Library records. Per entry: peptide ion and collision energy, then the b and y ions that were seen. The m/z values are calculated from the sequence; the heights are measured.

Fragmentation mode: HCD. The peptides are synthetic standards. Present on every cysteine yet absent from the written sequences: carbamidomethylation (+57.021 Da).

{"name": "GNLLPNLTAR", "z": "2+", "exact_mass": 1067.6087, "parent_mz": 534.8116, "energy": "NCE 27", "ms2": {"172.072": [15, "b2"], "285.156": [51, "b3"], "336.195": [10, "y6^2"], "347.204": [1, "y3"], "392.737": [4, "y7^2"], "398.240": [8, "b4"], "574.331": [2, "y5"], "671.383": [100, "y6"], "784.468": [13, "y7"], "897.552": [4, "y8"]}}

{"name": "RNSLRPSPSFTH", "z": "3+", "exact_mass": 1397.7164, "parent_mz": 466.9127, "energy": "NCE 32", "ms2": {"156.077": [100, "y1"], "257.124": [9, "y2"], "294.642": [3, "y5^2"], "314.188": [13, "b5^2"], "358.183": [3, "b3"], "406.230": [6, "b7^2"], "471.267": [4, "b4"], "498.273": [23, "b9^2"], "564.793": [2, "y10^2"], "571.807": [25, "b10^2"], "588.278": [6, "y5"], "621.815": [3, "y11^2"], "622.331": [63, "b11^2"], "772.362": [5, "y7"]}}

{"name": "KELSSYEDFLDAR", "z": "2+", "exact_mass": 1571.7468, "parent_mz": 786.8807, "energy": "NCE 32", "ms2": {"175.119": [27, "y1"], "246.156": [100, "y2"], "258.145": [10, "b2"], "361.183": [8, "y3"], "371.229": [17, "b3"], "458.261": [5, "b4"], "474.267": [2, "y4"], "545.293": [4, "b5"], "621.336": [28, "y5"], "708.356": [4, "b6"], "736.362": [14, "y6"], "837.399": [3, "b7"], "865.405": [18, "y7"], "952.426": [8, "b8"], "1028.468": [19, "y8"], "1099.494": [3, "b9"], "1115.500": [27, "y9"], "1202.532": [46, "y10"], "1315.616": [41, "y11"], "1327.605": [10, "b11"], "1444.659": [21, "y12"]}}

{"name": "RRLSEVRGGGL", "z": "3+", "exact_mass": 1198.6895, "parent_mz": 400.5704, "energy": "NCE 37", "ms2": {"132.102": [100, "y1"], "157.108": [53, "b2^2"], "189.123": [46, "y2"], "213.650": [5, "b3^2"], "257.166": [15, "b4^2"], "303.166": [3, "y4"], "321.688": [81, "b5^2"], "371.222": [31, "b6^2"], "426.294": [5, "b3"], "459.267": [29, "y5"], "558.336": [73, "y6"], "642.368": [5, "b5"], "687.378": [32, "y7"], "741.437": [10, "b6"], "774.410": [56, "y8"], "887.495": [29, "y9"]}}

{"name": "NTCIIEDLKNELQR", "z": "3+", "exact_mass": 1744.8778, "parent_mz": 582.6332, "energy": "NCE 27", "ms2": {"175.119": [3, "y1"], "216.098": [17, "b2"], "303.178": [2, "y2"], "376.129": [7, "b3"], "394.225": [3, "y6^2"], "416.262": [4, "y3"], "450.767": [27, "y7^2"], "489.213": [1, "b4"], "508.280": [6, "y8^2"], "545.304": [4, "y4"], "572.801": [17, "y9^2"], "629.344": [50, "y10^2"], "659.347": [16, "y5"], "685.886": [49, "y11^2"], "765.901": [100, "y12^2"], "787.442": [4, "y6"], "816.425": [12, "y13^2"], "900.526": [1, "y7"], "1015.553": [3, "y8"], "1144.596": [3, "y9"]}}

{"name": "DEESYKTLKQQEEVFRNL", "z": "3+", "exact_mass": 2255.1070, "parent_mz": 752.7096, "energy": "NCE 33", "ms2": {"132.102": [3, "y1"], "245.077": [100, "b2"], "246.145": [3, "y2"], "374.119": [28, "b3"], "402.246": [12, "y3"], "461.151": [12, "b4"], "549.314": [28, "y4"], "611.801": [4, "b10^2"], "624.215": [2, "b5"], "645.844": [9, "y10^2"], "648.383": [22, "y5"], "675.830": [1, "b11^2"], "702.386": [3, "y11^2"], "752.910": [11, "y12^2"], "777.425": [26, "y6"], "816.957": [11, "y13^2"], "853.357": [6, "b7"], "898.489": [5, "y14^2"], "906.468": [23, "y7"], "942.005": [7, "y15^2"], "966.441": [4, "b8"], "1006.526": [5, "y16^2"], "1034.526": [18, "y8"], "1094.536": [1, "b9"], "1162.585": [7, "y9"]}}

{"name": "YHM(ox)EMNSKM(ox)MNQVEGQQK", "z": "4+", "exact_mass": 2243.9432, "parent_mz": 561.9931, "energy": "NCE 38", "ms2": {"138.089": [1, "y2^2"], "147.113": [19, "y1"], "275.171": [21, "y2"], "301.130": [92, "b2"], "354.628": [2, "b5^2"], "403.230": [4, "y3"], "448.165": [5, "b3"], "460.251": [50, "y4"], "519.213": [2, "b8^2"], "531.256": [3, "y9^2"], "577.208": [14, "b4"], "589.294": [100, "y5"], "592.730": [3, "b9^2"], "658.251": [9, "b10^2"], "688.362": [32, "y6"], "708.248": [8, "b5"], "715.272": [6, "b11^2"], "822.291": [8, "b6"], "909.323": [6, "b7"], "1037.418": [11, "b8"]}}

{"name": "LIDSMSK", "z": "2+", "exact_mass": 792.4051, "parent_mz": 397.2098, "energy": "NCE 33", "ms2": {"147.113": [25, "y1"], "227.175": [8, "b2"], "234.145": [71, "y2"], "365.185": [15, "y3"], "452.217": [41, "y4"], "567.244": [100, "y5"], "680.328": [42, "y6"]}}

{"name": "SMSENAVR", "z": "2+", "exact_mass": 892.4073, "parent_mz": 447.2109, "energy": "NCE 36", "ms2": {"175.119": [34, "y1"], "219.080": [12, "b2"], "274.187": [4, "y2"], "345.224": [5, "y3"], "459.267": [25, "y4"], "588.310": [11, "y5"], "675.342": [100, "y6"], "806.383": [1, "y7"]}}

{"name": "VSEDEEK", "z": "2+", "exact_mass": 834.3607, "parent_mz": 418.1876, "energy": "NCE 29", "ms2": {"147.113": [8, "y1"], "187.108": [12, "b2"], "276.155": [13, "y2"], "405.198": [8, "y3"], "520.225": [13, "y4"], "649.268": [25, "y5"], "736.300": [100, "y6"]}}

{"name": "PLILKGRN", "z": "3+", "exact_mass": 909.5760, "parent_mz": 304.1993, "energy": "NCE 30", "ms2": {"211.144": [100, "b2"], "237.643": [9, "y4^2"], "294.185": [18, "y5^2"], "324.228": [28, "b3"], "346.183": [100, "y3"], "350.727": [9, "y6^2"], "407.269": [5, "y7^2"], "474.278": [73, "y4"], "587.362": [89, "y5"], "700.446": [7, "y6"]}}

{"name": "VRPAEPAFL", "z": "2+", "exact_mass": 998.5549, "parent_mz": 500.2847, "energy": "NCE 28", "ms2": {"132.102": [14, "y1"], "256.177": [4, "b2"], "277.158": [1, "b5^2"], "279.170": [31, "y2"], "325.685": [12, "b6^2"], "361.203": [7, "b7^2"], "424.267": [2, "b4"], "434.737": [10, "b8^2"], "447.260": [8, "y4"], "553.309": [31, "b5"], "721.399": [100, "b7"], "744.393": [2, "y7"], "868.468": [28, "b8"]}}